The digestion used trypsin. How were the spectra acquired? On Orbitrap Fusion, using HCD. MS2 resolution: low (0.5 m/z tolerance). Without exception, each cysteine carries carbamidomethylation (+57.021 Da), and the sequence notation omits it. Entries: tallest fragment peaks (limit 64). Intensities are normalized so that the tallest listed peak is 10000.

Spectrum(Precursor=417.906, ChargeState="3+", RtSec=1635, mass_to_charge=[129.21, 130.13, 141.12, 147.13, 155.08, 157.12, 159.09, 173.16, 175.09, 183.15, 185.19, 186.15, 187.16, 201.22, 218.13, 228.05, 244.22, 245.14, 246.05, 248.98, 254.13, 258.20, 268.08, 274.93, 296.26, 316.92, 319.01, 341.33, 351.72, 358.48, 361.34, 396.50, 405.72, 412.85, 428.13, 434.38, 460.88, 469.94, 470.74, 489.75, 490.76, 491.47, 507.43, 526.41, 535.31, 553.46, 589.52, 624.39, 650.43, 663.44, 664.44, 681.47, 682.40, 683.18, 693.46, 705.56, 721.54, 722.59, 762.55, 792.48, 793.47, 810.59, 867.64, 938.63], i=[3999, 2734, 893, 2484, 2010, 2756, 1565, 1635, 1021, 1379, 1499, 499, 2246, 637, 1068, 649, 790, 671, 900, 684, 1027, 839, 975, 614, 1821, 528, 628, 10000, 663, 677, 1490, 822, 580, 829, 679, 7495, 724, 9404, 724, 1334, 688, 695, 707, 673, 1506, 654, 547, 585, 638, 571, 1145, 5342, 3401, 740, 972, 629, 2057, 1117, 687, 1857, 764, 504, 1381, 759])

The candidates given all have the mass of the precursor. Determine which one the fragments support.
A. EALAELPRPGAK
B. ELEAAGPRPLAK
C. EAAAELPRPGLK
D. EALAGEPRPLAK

Chosen: D (EALAGEPRPLAK). The matched b and y ions number 12 for A, 9 for B, 9 for C and 16 for D.

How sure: 99%
Assigned peaks:
  129.21 y1-H2O+
  147.13 y1+
  173.16 a2+
  183.15 b2-H2O+
  218.13 y2+
  296.26 b3-H2O+
  341.33 y6++
  405.72 y7++
  412.85 b8++
  434.38 y8++
  469.94 y9++
  526.41 y10++
  650.43 b7-H2O+
  664.44 y6-NH3+
  681.47 y6+
  810.59 y7+
  867.64 y8+
  938.63 y9+